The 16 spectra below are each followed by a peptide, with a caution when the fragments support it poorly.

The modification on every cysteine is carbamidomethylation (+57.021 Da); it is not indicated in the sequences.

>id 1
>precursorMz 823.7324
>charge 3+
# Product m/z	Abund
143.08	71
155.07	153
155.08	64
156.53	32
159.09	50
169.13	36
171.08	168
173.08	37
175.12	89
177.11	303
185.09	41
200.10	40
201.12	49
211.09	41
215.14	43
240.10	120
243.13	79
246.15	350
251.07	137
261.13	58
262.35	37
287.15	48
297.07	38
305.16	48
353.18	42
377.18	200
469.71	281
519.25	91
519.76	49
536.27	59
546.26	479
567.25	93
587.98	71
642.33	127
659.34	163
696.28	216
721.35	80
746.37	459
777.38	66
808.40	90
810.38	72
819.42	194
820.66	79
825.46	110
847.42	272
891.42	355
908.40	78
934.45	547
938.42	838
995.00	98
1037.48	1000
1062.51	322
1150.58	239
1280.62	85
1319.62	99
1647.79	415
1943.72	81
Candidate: HETAQQ[+0.9840]LEVLEQQSTSLGQDAR (prob. 95%)
Precursor error: -1.0 ppm
Backbone bonds with an ion: 12 of 21
Source protein: Laminin subunit alpha-5 (LAMA5, O15230)
Location: 2227-2248
Organism: Homo sapiens
Order not fixed by the main ion series: H1-Q5, Q6-E8, E11-Q12, G18-D20
Labelled peaks:
1037.48 → b9+
938.42 → b8+
934.45 → y9+
546.26 → y5+
746.37 → y7+
246.15 → y2+
1062.51 → y10+
469.71 → b8++
847.42 → y8+
1150.58 → b10+
659.34 → y6+
1319.62 → y12+
567.25 → b5+
519.25 → b9++
175.12 → y1+
243.13 → int. Q[+0.9840]L
201.12 → int. SL
215.14 → int. Q[+0.9840]L-CO
211.09 → b4-H2O++
200.10 → int. AQ

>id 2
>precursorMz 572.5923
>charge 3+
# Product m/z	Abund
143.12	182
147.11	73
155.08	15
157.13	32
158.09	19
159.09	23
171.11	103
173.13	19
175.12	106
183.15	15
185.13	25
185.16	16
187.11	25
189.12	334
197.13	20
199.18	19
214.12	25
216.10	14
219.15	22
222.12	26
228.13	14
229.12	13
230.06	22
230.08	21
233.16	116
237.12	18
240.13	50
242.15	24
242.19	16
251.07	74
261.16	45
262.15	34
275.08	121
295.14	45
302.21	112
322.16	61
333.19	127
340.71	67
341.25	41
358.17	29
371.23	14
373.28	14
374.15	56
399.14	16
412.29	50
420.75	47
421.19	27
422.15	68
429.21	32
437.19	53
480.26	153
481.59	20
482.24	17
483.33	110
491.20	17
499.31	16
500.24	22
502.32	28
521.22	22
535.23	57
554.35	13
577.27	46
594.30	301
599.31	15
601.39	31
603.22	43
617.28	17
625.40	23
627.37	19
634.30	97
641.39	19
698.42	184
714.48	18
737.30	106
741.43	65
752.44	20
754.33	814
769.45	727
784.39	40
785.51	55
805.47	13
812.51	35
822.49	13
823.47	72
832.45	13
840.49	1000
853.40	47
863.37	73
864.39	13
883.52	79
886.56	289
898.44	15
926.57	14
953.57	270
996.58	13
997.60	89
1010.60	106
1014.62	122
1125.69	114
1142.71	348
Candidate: LFCNVNDVCNFASR (prob. 99%)
Precursor error: -0.3 ppm
Backbone bonds with an ion: 11 of 13
Source protein: Collagen alpha-3(IV) chain (COL4A3, Q01955)
Location: 1503-1516
Organism: Homo sapiens
Peptide ends: one end was not made by the enzyme
Order not fixed by the main ion series: L1-F2, N6-D7
Labelled peaks:
754.33 → y6+
594.30 → y5+
480.26 → y4+
333.19 → y3+
233.16 → a2+
737.30 → y6-NH3+
175.12 → y1+
634.30 → b5+
863.37 → b7+
422.15 → int. FCN
535.23 → b4+
374.15 → int. CNV
853.40 → y7+
577.27 → y5-NH3+
261.16 → b2+
262.15 → y2+
421.19 → b3+
521.22 → int. FCNV
158.09 → y1-NH3+
617.28 → b5-NH3+

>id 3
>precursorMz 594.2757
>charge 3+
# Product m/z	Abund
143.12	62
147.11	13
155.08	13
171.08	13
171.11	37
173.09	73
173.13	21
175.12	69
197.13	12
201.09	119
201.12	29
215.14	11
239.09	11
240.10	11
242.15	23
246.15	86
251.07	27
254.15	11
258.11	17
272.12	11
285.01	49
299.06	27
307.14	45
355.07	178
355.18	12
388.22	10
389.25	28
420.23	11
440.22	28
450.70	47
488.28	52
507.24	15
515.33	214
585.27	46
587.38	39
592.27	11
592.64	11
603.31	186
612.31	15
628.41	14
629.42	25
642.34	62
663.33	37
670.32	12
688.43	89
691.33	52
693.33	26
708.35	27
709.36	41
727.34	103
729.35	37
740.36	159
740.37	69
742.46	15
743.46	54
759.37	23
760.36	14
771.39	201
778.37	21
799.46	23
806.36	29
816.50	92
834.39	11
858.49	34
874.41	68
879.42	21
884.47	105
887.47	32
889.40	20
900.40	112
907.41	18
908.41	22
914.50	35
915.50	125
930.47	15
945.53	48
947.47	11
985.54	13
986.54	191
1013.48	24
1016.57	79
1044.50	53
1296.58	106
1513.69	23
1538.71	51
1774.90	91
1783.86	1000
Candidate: FRQCVN[+0.9840]TFGSYICK (prob. 90%)
Precursor error: -1.1 ppm
Backbone bonds with an ion: 9 of 13
Source protein: Nephronectin (NPNT, Q6UXI9)
Location: 183-196
Organism: Homo sapiens
Order not fixed by the main ion series: F1-C4, S10-Y11
Labelled peaks:
727.34 → y6+
874.41 → y7+
691.33 → b5+
307.14 → y2+
663.33 → a5+
806.36 → b6+
778.37 → a6+
889.40 → b7-H2O+
907.41 → b7+
147.11 → y1+
670.32 → y5+
592.27 → b4+
420.23 → y3+

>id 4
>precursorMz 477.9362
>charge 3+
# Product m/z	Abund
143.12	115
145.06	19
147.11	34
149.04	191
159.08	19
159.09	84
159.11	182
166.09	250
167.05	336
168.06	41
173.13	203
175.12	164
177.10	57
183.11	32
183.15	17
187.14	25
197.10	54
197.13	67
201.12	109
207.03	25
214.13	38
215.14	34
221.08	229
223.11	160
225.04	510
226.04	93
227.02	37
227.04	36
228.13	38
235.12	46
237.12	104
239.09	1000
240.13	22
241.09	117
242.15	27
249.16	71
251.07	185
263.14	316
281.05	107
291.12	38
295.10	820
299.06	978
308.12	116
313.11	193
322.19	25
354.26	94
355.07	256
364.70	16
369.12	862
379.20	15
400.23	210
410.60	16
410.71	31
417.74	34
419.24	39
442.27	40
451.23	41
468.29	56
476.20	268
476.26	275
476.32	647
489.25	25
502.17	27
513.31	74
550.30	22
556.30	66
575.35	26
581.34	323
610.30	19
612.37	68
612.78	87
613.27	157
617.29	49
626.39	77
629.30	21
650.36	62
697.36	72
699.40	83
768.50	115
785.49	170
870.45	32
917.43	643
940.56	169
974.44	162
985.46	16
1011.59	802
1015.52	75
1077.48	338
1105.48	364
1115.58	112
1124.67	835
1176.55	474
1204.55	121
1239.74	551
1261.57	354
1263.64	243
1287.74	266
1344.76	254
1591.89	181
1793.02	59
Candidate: SGYLAGDK[+14.0157]LLPQR (prob. 90%)
Precursor error: -1.0 ppm
Backbone bonds with an ion: 11 of 12
Source protein: Moesin (MSN, P26038)
Location: 144-156
Organism: Homo sapiens
Order not fixed by the main ion series: P11-Q12
Labelled peaks:
1124.67 → y10+
1011.59 → y9+
1287.74 → y11+
1344.76 → y12+
400.23 → y3+
940.56 → y8+
175.12 → y1+
308.12 → b3+
768.50 → y6+
626.39 → y5+
513.31 → y4+
442.27 → y7++
145.06 → b2+

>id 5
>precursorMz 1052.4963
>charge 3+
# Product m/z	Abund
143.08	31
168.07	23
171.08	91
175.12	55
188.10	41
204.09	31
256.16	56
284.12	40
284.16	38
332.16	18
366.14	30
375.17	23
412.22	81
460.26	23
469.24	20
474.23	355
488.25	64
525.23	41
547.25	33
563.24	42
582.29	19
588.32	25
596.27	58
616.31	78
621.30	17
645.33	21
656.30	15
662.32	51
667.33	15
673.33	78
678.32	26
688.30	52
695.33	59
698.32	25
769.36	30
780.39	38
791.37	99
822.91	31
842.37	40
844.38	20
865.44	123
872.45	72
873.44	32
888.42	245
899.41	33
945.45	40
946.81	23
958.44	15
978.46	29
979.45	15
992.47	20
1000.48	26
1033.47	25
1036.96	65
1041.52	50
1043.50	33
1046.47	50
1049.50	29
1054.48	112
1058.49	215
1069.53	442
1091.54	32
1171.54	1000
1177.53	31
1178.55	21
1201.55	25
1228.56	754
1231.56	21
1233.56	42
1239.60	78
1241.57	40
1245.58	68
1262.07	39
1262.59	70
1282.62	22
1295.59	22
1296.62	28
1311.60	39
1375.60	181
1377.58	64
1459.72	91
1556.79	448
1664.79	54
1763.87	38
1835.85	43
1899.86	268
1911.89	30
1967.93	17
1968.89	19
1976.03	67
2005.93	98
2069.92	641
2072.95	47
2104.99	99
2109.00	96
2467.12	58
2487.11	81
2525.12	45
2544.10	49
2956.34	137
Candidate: GFDGLAGLPGEKGHRGDPGPSGPPGPPGDDGER as its M+3 isotope (prob. 35%) or NLSRTPSSCSSSLDSIKADGTSLDFSTYR as its M+3 isotope (prob. 15%)
Labelled peaks for the leading candidate:
175.12 → y1+
1664.79 → b17+
842.37 → y8+
547.25 → y11++
1296.62 → y27++

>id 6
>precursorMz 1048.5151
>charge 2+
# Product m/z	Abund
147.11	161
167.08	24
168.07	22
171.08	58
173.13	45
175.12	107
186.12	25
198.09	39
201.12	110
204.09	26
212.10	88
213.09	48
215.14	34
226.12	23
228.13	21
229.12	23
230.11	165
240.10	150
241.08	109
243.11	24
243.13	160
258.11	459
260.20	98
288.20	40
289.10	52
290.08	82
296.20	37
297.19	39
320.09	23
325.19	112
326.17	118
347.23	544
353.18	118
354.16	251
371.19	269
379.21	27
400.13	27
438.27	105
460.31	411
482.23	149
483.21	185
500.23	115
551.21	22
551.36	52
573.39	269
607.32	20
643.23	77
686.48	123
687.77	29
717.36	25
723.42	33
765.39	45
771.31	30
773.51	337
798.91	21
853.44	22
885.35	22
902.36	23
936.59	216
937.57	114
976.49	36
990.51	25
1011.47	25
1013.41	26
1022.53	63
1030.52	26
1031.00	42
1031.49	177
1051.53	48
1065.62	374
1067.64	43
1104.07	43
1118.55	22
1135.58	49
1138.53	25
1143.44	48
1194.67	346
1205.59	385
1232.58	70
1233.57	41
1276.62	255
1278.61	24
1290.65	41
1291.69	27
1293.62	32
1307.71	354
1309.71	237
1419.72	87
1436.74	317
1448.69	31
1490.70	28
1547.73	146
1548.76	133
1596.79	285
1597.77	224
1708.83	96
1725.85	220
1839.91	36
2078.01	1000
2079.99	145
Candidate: QEIECQNQ[+0.9840]EYSLLLSIK (prob. 85%) or QEIECQ[+0.9840]NQEYSLLLSIK (prob. 15%)
Precursor error: +0.6 ppm
Backbone bonds with an ion: 12 of 16
Source protein: Keratin, type I cytoskeletal 9 (KRT9, P35527)
Location: 428-444
Organism: Homo sapiens
Order not fixed by the main ion series: Q1-E2, C5-N7, E9-Y10
Labelled peaks for the leading candidate:
347.23 → y3+
258.11 → b2+
460.31 → y4+
1065.62 → y9+
1194.67 → y10+
773.51 → y7+
1596.79 → y13+
573.39 → y5+
371.19 → b3+
354.16 → b3-NH3+
1725.85 → y14+
483.21 → b4-NH3+
230.11 → a2+
147.11 → y1+
243.13 → int. EI
240.10 → b2-H2O+
482.23 → b4-H2O+
686.48 → y6+
353.18 → b3-H2O+
500.23 → b4+
201.12 → int. SL
241.08 → b2-NH3+
260.20 → y2+
290.08 → int. EC
289.10 → int. CQ
173.13 → int. SL-CO
215.14 → int. EI-CO
1013.41 → b8-H2O+
243.11 → int. QN
902.36 → b7+
798.91 → y13++

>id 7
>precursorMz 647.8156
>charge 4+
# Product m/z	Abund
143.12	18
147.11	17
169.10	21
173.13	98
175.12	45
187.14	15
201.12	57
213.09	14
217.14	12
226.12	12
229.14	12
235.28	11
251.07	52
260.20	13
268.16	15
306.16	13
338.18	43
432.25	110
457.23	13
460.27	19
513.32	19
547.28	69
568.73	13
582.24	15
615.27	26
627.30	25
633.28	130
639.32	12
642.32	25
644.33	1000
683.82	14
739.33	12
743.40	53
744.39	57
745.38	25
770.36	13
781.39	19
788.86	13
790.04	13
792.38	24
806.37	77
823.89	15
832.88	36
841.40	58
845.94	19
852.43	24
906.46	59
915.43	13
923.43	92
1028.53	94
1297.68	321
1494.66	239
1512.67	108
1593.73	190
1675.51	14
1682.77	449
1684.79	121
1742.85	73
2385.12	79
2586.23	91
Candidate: KTHIQDN[+0.9840]HDGTYTVAYVPDVTGR (prob. 65%) or KTHIQ[+0.9840]DNHDGTYTVAYVPDVTGR (prob. 20%)
Source protein: Filamin-A (FLNA, P21333)
Location: 1593-1615
Organism: Homo sapiens
Labelled peaks for the leading candidate:
644.33 → y6+
1682.77 → b15+
1494.66 → b13-H2O+
1593.73 → b14-H2O+
432.25 → y4+
1512.67 → b13+
173.13 → int. TV-CO
923.43 → b16++
806.37 → b14++
547.28 → y5+
906.46 → y8+
201.12 → int. TV
743.40 → y7+
175.12 → y1+
832.88 → b15-H2O++
627.30 → y6-NH3+
213.09 → int. PD

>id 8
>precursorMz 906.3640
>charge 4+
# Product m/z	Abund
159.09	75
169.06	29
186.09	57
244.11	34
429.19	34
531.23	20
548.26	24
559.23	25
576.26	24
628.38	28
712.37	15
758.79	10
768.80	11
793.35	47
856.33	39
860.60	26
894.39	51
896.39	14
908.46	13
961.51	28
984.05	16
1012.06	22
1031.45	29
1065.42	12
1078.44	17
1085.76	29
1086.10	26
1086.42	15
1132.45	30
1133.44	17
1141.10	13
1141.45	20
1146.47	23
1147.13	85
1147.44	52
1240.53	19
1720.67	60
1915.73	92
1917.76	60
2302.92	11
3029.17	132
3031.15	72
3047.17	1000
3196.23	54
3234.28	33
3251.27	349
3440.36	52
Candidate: GQWGFPSCRPCVCNGHADECN[+0.9840]THTGACLGCR (prob. 50%) or GQWGFPSCRPCVCN[+0.9840]GHADECNTHTGACLGCR (prob. 20%)
Labelled peaks for the leading candidate:
3047.17 → y26+
3251.27 → y28+
3029.17 → y26-H2O+
159.09 → imm(W)
186.09 → b2+
894.39 → y8+
793.35 → y7+
244.11 → int. WG
429.19 → b4+
3234.28 → y28-NH3+
1031.45 → y9+
169.06 → b2-NH3+
559.23 → b5-NH3+
576.26 → b5+
548.26 → a5+
1146.47 → y29+++
984.05 → y25+++
1065.42 → y27+++
768.80 → y13++

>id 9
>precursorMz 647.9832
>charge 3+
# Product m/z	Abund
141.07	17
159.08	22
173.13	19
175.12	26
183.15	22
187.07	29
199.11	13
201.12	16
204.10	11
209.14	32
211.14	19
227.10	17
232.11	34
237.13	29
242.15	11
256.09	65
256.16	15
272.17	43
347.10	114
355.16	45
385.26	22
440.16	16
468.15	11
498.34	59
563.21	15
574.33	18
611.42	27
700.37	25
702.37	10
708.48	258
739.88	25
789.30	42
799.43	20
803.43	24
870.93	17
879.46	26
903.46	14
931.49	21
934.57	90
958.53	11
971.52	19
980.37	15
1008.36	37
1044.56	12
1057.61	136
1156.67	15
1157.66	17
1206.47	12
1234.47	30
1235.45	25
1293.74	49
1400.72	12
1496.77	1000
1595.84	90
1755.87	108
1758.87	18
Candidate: GECVPGEQEPEPILIPR with a sodium ion in place of a proton (+21.982 Da); the site is not settled (prob. 90%)
Source protein: Protein AMBP (AMBP, P02760)
Location: 186-202
Organism: Homo sapiens
Labelled peaks:
1496.77 → y13+
708.48 → y6+
347.10 → b3+
1755.87 → y15+
934.57 → y8+
1595.84 → y14+
498.34 → y4+
272.17 → y2+
1234.47 → b11+
187.07 → b2+
611.42 → y5+
175.12 → y1+
739.88 → y13-H2O++
385.26 → y3+
183.15 → int. PI-CO
159.08 → a2+
211.14 → int. PI
227.10 → int. PE
563.21 → int. PGEQE[+21.9819]
199.11 → int. PE-CO
1206.47 → a11+

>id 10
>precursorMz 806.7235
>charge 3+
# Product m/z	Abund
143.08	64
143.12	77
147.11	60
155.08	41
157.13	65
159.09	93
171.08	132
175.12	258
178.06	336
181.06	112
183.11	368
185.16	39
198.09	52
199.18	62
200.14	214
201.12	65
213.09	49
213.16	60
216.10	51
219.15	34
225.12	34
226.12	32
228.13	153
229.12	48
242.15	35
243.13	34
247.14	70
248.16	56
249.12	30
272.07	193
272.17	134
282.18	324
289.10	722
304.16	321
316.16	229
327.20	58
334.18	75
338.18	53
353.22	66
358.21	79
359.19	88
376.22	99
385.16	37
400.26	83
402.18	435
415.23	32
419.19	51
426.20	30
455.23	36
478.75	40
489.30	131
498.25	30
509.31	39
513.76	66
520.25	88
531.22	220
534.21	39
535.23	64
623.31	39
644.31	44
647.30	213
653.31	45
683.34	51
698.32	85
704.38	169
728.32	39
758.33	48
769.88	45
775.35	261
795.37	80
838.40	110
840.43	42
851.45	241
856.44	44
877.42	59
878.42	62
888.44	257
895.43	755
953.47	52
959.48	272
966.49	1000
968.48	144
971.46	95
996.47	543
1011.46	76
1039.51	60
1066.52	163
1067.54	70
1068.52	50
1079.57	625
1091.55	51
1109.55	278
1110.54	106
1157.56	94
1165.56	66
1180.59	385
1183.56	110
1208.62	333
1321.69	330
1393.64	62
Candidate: [+26.0157]-VGVVQYSHEGTFEAIQLDDER (prob. 90%)
Precursor error: -0.5 ppm
Backbone bonds with an ion: 13 of 20
Source protein: Collagen alpha-2(VI) chain (COL6A2, P12110)
Location: 660-680
Organism: Homo sapiens
Order not fixed by the main ion series: V1-G2, V4-Q5, Y6-E9, G10-T11, F12-E13
Labelled peaks:
183.11 → b2+
282.18 → b3+
304.16 → y2+
959.48 → y8+
775.35 → y6+
175.12 → y1+
888.44 → y7+
647.30 → y5+
1183.56 → b11+
1165.56 → b11-H2O+
1393.64 → y12+
877.42 → b16-H2O++
419.19 → y3+
758.33 → y6-NH3+
534.21 → y4+
509.31 → b5+

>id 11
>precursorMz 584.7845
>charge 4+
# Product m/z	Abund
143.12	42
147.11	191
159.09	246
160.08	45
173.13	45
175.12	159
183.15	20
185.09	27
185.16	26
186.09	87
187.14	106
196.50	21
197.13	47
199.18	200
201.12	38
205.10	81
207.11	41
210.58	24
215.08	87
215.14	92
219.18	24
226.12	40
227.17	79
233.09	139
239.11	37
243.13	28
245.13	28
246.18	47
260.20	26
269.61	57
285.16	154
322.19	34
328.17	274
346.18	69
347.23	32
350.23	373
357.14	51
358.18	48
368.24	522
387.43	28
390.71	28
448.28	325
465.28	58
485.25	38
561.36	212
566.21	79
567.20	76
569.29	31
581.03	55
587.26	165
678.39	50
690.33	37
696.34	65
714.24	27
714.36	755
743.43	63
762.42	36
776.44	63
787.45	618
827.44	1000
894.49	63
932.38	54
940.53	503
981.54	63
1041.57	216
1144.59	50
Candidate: QGTCHFFAN[+0.9840]KYSFWLTTVK (prob. 85%)
Precursor error: -0.3 ppm
Backbone bonds with an ion: 9 of 18
Source protein: Collagen alpha-4(IV) chain (COL4A4, P53420)
Location: 1638-1656
Organism: Homo sapiens
Order not fixed by the main ion series: Q1-G2, T3-K10, F13-W14
Labelled peaks:
448.28 → y4+
159.09 → imm(W)
561.36 → y5+
147.11 → y1+
186.09 → b2+
566.21 → b5-H2O+
567.20 → b5-NH3+
981.54 → y8+
894.49 → y7+
932.38 → b8-NH3+
357.14 → b6-H2O++
1144.59 → y9+
246.18 → y2+
347.23 → y3+

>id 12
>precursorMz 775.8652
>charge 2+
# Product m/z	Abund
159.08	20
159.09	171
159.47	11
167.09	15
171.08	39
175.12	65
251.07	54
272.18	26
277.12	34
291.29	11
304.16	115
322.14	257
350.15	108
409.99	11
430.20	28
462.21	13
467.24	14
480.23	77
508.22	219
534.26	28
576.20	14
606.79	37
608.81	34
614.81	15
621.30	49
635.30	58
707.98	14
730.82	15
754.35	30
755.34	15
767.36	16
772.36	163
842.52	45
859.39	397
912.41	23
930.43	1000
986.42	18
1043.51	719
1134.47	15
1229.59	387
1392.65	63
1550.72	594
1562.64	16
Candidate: SAYWIASHTTEER (prob. 99%)
Precursor error: -0.2 ppm
Backbone bonds with an ion: 10 of 12
Peptide ends: one end was not made by the enzyme
Order not fixed by the main ion series: S1-A2, T10-E11
Labelled peaks:
930.43 → y8+
1043.51 → y9+
1550.72 → prec+
859.39 → y7+
1229.59 → y10+
322.14 → b3+
508.22 → b4+
159.09 → imm(W)
772.36 → y6+
304.16 → y2+
350.15 → int. YW
480.23 → a4+
175.12 → y1+
1392.65 → y11+
635.30 → y5+
621.30 → b5+
606.79 → y10-NH3++
754.35 → y6-H2O+
534.26 → y4+
430.20 → y7++
912.41 → y8-H2O+
159.08 → b2+
767.36 → prec-NH3++

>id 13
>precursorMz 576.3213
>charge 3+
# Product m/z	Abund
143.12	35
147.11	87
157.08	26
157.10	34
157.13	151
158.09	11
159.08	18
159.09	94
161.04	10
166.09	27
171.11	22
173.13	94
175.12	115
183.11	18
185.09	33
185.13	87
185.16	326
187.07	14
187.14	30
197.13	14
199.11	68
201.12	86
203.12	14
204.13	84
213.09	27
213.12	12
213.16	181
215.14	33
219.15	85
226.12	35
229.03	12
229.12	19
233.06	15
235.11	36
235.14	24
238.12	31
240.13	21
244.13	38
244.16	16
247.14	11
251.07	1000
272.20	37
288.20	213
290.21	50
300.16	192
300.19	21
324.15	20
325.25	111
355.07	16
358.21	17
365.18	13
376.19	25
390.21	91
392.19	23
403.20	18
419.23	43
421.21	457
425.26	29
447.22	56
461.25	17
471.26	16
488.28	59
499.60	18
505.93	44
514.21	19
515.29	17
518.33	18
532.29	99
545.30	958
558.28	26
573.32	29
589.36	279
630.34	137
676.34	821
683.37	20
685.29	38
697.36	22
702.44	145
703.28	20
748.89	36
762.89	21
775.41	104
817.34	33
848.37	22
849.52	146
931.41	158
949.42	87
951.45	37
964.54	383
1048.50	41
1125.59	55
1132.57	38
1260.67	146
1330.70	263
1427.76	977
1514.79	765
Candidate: VLSPADK[+42.0106]TNVKAAWGK (prob. 70%) or VLSPADKTNVK[+42.0106]AAWGK (prob. 20%)
Source protein: Hemoglobin subunit alpha (HBA1, P69905)
Location: 2-17
Organism: Homo sapiens
Labelled peaks for the leading candidate:
1427.76 → y13+
1514.79 → y14+
185.16 → a2+
1330.70 → y12+
213.16 → b2+
630.34 → y11++
532.29 → y5+
159.09 → imm(W)
390.21 → y3+
147.11 → y1+
204.13 → y2+
272.20 → a3+
748.89 → y14-H2O++
143.12 → imm(K(ac))
300.19 → b3+
461.25 → y4+

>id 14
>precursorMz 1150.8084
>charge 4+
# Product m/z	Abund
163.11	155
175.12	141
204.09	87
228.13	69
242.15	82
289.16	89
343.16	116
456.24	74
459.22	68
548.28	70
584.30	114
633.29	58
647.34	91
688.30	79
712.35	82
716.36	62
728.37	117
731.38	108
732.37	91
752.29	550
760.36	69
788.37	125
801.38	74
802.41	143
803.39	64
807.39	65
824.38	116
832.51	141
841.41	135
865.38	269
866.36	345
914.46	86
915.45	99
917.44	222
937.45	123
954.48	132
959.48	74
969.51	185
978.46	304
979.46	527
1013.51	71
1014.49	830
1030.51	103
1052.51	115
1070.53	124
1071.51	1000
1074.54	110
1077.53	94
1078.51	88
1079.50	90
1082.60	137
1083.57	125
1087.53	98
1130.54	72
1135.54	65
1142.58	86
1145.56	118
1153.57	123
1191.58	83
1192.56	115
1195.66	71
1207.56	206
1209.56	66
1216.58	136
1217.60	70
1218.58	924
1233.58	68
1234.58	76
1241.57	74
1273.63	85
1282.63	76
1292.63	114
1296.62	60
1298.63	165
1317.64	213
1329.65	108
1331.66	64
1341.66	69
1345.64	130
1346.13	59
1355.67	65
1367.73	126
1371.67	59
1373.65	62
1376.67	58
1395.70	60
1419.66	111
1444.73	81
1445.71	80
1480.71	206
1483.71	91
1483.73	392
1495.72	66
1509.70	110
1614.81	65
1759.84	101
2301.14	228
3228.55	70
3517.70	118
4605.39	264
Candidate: unknown

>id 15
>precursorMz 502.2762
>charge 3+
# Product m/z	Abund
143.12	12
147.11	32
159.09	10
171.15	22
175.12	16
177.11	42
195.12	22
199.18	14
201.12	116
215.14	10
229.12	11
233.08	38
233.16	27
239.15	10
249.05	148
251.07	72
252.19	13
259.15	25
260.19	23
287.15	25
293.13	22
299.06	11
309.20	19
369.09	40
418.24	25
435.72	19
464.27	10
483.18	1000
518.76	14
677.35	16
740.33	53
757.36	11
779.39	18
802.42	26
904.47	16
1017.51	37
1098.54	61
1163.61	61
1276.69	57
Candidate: DLLFK[+14.0157]DSAHGFLK (prob. 50%) or DLLFKD[+14.0157]SAHGFLK (prob. 10%)
Labelled peaks for the leading candidate:
201.12 → a2+
1098.54 → b10+
1163.61 → y10+
1276.69 → y11+
147.11 → y1+
260.19 → y2+
904.47 → b8+
229.12 → b2+

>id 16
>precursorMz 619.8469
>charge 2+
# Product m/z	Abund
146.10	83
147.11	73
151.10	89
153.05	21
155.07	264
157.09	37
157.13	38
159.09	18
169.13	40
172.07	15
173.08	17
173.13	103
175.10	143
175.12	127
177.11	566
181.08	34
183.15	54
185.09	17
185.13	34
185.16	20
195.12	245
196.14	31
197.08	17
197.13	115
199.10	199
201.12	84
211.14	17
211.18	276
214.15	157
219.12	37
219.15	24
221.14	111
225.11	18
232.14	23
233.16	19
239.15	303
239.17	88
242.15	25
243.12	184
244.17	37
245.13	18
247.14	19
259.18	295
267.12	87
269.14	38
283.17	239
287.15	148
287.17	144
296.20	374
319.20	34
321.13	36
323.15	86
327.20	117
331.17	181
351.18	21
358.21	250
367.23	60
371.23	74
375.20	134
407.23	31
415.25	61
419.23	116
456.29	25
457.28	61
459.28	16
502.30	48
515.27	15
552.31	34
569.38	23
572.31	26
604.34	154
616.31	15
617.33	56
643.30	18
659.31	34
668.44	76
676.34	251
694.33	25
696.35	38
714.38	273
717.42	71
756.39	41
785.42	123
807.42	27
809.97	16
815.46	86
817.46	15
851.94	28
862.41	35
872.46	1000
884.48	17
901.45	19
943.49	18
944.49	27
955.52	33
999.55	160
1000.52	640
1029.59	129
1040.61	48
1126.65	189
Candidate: [+26.0157]-VLGAPVPAFEGR (prob. 85%)
Precursor error: -2.1 ppm
Backbone bonds with an ion: 6 of 11
Source protein: Agrin (AGRN, O00468)
Location: 1369-1380
Organism: Homo sapiens
Order not fixed by the main ion series: V1-L2, P5-V6, P7-E10
Labelled peaks:
872.46 → y8+
1000.52 → y10+
296.20 → b3+
211.18 → a2+
676.34 → y6+
175.12 → y1+
239.17 → b2+
367.23 → b4+
659.31 → y6-NH3+
242.15 → int. LGA
232.14 → y2+
943.49 → y9+

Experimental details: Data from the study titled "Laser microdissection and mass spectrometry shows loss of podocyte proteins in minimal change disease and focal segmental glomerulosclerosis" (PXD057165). organism=Homo sapiens. Proteolytic enzyme: trypsin. MS used: Q Exactive.